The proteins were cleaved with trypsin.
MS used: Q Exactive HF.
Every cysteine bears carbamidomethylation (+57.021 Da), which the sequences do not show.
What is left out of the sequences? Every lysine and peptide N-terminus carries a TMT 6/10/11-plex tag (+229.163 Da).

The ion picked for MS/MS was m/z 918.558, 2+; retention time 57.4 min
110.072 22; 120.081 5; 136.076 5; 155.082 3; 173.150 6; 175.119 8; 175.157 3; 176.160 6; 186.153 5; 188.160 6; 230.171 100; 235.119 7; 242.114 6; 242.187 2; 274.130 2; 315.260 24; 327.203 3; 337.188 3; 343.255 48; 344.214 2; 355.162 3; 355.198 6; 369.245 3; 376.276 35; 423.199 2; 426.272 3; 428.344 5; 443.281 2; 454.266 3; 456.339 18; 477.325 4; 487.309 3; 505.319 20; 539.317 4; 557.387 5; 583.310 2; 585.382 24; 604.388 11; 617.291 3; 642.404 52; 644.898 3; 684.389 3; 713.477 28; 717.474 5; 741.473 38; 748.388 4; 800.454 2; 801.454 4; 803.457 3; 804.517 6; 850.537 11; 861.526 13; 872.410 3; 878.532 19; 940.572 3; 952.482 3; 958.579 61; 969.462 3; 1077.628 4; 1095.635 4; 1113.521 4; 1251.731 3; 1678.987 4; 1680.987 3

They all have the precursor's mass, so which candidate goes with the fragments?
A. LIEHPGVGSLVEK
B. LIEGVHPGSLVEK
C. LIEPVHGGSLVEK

B, namely LIEGVHPGSLVEK. Match counts for b and y ions: 10 for A, 14 for B and 10 for C.

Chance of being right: 99%
Peak identities: immonium H (110.072); internal-PG (155.082); whole tag (230.171); internal-HP (235.119); internal-PGS (242.114); a1 (315.260); b1 (343.255); internal-PGSL (355.198); y1 (376.276); internal-EGVH (423.199); a2 (428.344); internal-PGSLV (454.266); b2 (456.339); y2-H2O (487.309); y2 (505.319); y8-H2O 2+ (539.317); a3 (557.387); internal-PGSLVE (583.310); b3 (585.382); y3 (604.388); b4 (642.404); a5 (713.477); y4 (717.474); b5 (741.473); a6 (850.537); y6 (861.526); b6 (878.532); y7-H2O (940.572); y7 (958.579); y8-H2O (1077.628); y8 (1095.635); y10 (1251.731)